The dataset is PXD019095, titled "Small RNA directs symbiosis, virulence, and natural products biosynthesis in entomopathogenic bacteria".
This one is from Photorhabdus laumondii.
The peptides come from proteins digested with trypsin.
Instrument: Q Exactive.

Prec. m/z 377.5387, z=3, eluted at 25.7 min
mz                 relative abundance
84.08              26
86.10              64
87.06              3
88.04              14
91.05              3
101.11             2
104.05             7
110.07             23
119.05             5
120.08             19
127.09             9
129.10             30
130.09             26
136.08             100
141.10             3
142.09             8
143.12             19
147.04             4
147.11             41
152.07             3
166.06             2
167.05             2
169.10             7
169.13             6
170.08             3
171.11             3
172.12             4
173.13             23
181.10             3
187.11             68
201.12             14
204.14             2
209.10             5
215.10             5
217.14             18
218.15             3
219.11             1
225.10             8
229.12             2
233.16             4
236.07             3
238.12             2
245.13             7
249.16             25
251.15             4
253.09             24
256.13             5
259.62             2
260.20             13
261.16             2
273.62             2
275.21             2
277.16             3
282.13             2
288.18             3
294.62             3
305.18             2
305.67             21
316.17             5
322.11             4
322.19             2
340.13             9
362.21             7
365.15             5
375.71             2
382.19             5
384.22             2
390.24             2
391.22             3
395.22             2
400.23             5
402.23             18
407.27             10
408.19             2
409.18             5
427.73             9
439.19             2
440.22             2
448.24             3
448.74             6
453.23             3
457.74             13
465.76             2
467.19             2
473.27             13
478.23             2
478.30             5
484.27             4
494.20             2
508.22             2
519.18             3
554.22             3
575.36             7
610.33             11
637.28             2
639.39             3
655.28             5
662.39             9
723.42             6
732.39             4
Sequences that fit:
  YIMLHAPSAK: 99%
Mods: none
Formula: C52H83N13O13S
Monoisotopic mass: 1129.5954 Da
Error: -1.0 ppm
Share of listed intensity explained: 56%
Bonds covered: 9 of 9
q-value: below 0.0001
Protein's organism: Photorhabdus laumondii
Measured neutral mass: 1129.594 Da
Residues whose order the peaks leave open: none
Peak assignments:
* 147.11 = y1
* 218.15 = y2
* 305.18 = y3
* 402.23 = y4
* 473.27 = y5
* 610.33 = y6
* 305.67 = y6^2+
* 723.42 = y7
* 362.21 = y7^2+
* 427.73 = y8^2+
* 484.27 = y9^2+
* 277.16 = b2
* 408.19 = b3
* 129.10 = y1-H2O
* 130.09 = y1-NH3
* 201.12 = y2-NH3
* 384.22 = y4-H2O
* 448.24 = b8-H2O^2+
* 249.16 = a2
* 141.10 = int. AP-CO
* 169.10 = int. AP
* 209.10 = int. HA
* 217.14 = int. IM-CO
* 238.12 = int. APS-H2O
* 245.13 = int. IM
* 251.15 = int. LH
* 256.13 = int. APS
* 322.19 = int. LHA
* 382.19 = int. MLH
* 453.23 = int. MLHA
* 84.08 = imm(K-NH3)
* 86.10 = imm(L/I)
* 101.11 = imm(K)
* 104.05 = imm(M)
* 110.07 = imm(H)
* 136.08 = imm(Y)